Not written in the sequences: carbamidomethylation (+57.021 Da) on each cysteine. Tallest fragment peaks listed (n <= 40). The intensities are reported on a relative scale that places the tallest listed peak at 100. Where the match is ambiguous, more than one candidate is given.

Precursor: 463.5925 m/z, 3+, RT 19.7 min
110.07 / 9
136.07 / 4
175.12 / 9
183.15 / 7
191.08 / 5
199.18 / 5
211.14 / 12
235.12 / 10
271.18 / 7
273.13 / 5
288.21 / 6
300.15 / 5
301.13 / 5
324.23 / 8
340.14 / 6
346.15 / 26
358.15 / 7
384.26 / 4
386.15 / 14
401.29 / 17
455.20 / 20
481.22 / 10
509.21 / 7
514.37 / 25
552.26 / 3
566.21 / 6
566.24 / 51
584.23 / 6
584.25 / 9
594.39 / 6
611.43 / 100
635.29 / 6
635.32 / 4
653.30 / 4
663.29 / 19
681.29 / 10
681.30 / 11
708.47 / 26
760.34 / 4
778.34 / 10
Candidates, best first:
1) EPHYGPPPLLLR, probability 99%
PTMs: none | Formula: C66H101N17O16 | Calculated monoisotopic mass: 1387.7612 Da | Precursor error: -4.0 ppm | Share of listed intensity explained: 84% | Bond coverage: 7 of 11 | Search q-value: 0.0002 | Neutral mass: 1387.756 Da | Stretches of unproven order: E1-G5
Annotated peaks:
- immonium H, 110.07
- immonium Y, 136.07
- y1, 175.12
- int. PL-CO, 183.15
- int. PL, 211.14
- int. PH, 235.12
- y2-NH3, 271.18
- int. HY-CO, 273.13
- y2, 288.21
- int. HY, 301.13
- int. PLL, 324.23
- b3-H2O, 346.15
- int. HYG, 358.15
- y3-NH3, 384.26
- y3, 401.29
- int. PHYG, 455.20
- b4-H2O, 509.21
- y4, 514.37
- int. PHYGP, 552.26
- b5-H2O, 566.24
- b5, 584.25
- y5-NH3, 594.39
- y5, 611.43
- b6-H2O, 663.29
- b6, 681.30
- y6, 708.47
- b7-H2O, 760.34
- b7, 778.34

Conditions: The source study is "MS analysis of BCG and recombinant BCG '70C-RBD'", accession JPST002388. Enzymatic digestion was performed using trypsin. Data were collected on TripleTOF 5600.